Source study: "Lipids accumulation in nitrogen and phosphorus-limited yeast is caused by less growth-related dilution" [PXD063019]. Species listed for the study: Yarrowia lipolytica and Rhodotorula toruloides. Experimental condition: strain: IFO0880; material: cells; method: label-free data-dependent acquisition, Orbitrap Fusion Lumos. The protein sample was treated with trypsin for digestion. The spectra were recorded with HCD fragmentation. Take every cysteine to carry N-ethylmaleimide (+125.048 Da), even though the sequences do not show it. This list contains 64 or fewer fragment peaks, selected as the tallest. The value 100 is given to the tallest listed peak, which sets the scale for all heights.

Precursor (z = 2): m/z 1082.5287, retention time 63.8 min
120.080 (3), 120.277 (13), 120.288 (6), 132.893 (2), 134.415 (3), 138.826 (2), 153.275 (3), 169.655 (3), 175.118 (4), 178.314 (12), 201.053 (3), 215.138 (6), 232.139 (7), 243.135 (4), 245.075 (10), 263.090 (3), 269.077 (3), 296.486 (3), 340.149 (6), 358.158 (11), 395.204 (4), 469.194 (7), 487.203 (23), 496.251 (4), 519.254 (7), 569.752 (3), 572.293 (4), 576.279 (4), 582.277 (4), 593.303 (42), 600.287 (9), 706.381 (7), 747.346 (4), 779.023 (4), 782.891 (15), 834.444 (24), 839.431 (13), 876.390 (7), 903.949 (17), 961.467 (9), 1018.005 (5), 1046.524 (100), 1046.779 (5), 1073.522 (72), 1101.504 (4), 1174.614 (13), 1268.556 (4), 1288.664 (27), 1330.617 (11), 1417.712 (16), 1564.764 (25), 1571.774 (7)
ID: EIDEIFENKPDQLPTYGR (99%)
Mods: none
Chemical formula: C96H146N24O33
Matched intensity: 88%
Measured neutral mass: 2163.043 Da
Peak annotations: imm(F) at 120.080, y1 at 175.118, a2 at 215.138, y2 at 232.139, b2 at 243.135, int DE at 245.075, b3-H2O at 340.149, b3 at 358.158, y3 at 395.204, b4-H2O at 469.194, b4 at 487.203, y4 at 496.251, int FENK at 519.254, a5 at 572.293, y5-NH3 at 576.279, b5-H2O at 582.277, y5 at 593.303, b5 at 600.287, y6 at 706.381, b6 at 747.346, y13²⁺ at 782.891, y7 at 834.444, y14²⁺ at 839.431, b7 at 876.390, y15²⁺ at 903.949, y16²⁺ at 961.467, y17²⁺ at 1018.005, y9 at 1046.524, precursor-H2O²⁺ at 1073.522, b9-NH3 at 1101.504, y10 at 1174.614, y11 at 1288.664, b11 at 1330.617, y12 at 1417.712, y13 at 1564.764, b13 at 1571.774